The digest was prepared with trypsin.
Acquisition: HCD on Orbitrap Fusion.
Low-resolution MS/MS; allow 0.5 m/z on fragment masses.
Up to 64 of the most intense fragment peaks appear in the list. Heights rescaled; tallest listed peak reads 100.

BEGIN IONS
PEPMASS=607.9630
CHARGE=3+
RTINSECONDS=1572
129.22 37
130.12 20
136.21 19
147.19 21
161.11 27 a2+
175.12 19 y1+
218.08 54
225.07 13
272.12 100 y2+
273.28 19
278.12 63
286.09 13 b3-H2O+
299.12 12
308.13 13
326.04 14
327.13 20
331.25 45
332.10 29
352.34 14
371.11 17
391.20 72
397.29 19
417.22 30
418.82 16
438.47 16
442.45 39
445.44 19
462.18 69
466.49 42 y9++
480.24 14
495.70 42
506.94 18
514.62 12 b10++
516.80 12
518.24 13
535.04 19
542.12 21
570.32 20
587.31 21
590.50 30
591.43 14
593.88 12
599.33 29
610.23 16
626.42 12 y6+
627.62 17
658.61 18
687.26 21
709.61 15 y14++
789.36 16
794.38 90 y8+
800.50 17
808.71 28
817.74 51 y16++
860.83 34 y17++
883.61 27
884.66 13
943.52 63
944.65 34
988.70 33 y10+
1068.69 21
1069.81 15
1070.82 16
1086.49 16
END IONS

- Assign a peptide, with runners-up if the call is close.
  TSDTSQTLGHPADAAPPR (prob. 99%)

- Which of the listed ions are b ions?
  b10.

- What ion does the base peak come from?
  The signal at m/z 272.12 corresponds to y2+, namely the last 2 residues (PR), charge 1+.

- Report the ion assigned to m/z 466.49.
  The peak at m/z 466.49 is the ion y9++, which here means the last 9 residues (HPADAAPPR), charge 2+.